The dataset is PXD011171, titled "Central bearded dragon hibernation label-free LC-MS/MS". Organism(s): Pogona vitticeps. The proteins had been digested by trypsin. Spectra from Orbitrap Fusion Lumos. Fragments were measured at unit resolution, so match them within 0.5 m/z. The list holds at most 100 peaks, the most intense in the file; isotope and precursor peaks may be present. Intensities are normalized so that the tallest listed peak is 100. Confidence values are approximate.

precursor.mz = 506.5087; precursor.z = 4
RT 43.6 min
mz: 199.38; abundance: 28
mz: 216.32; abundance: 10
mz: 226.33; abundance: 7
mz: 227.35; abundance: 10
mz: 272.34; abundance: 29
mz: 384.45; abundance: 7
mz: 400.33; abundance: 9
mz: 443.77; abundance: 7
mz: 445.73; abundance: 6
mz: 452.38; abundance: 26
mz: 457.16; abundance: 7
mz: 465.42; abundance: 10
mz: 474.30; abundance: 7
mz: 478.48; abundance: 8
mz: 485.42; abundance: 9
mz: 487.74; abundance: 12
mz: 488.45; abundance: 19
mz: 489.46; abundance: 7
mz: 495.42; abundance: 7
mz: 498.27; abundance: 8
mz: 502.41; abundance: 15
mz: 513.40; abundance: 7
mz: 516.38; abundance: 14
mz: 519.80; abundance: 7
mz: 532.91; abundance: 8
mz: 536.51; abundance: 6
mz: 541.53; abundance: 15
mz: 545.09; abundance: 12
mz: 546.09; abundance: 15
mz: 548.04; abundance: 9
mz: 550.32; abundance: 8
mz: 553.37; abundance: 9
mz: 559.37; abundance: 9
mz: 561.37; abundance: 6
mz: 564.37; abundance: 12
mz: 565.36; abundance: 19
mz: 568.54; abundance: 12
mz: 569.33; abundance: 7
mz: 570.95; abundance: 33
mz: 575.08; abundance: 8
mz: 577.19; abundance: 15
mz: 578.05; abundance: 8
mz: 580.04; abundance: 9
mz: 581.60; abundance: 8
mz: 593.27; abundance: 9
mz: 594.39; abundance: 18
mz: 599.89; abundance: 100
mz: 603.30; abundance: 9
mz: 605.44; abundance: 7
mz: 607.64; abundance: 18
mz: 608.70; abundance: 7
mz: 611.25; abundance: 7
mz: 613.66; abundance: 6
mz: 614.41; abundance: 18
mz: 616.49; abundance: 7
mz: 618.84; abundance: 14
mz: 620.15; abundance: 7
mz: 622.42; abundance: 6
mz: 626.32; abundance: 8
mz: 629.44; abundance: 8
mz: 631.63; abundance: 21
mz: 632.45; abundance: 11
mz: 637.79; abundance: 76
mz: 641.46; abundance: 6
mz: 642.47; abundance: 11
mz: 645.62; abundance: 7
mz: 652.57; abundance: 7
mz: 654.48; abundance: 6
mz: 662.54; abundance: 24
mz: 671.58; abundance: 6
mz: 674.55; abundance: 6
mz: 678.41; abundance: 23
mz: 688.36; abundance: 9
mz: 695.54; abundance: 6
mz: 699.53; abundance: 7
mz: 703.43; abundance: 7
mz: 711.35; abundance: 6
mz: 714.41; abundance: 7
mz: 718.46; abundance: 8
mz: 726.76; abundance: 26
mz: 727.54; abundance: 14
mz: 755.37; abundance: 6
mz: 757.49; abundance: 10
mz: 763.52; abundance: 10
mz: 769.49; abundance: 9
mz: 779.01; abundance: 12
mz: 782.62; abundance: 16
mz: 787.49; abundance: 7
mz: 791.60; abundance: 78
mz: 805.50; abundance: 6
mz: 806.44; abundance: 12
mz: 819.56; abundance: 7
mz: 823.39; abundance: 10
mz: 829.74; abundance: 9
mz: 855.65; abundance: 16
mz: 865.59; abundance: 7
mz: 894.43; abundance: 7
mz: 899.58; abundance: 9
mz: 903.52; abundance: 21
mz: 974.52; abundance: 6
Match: LLSKEESFDAPKNYEPR (99%)
Elemental formula: C90H139N23O30 | Precursor mass error: -0.1 ppm | Share of listed intensity explained: 39% | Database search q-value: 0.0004 | From protein: Tight junction protein 2 isoform X1 (TJP2, A0ABM5FS99) | Location: 989-1005 | Taxon: Pogona vitticeps
Ions assigned: [(599.89, "y_15^3"), (791.60, "y_13^2"), (637.79, "y_16^3"), (570.95, "y_14^3"), (272.34, "y_2"), (662.54, "y_11^2"), (678.41, "y_5"), (903.52, "y_7"), (855.65, "y_14^2"), (502.41, "precursor-18^4"), (618.84, "y_10^2"), (487.74, "y_8^2 or b_13^3"), (806.44, "y_6"), (564.37, "y_4"), (227.35, "b_2"), (769.49, "b_7-18"), (553.37, "b_5-18"), (787.49, "b_7"), (974.52, "y_8")]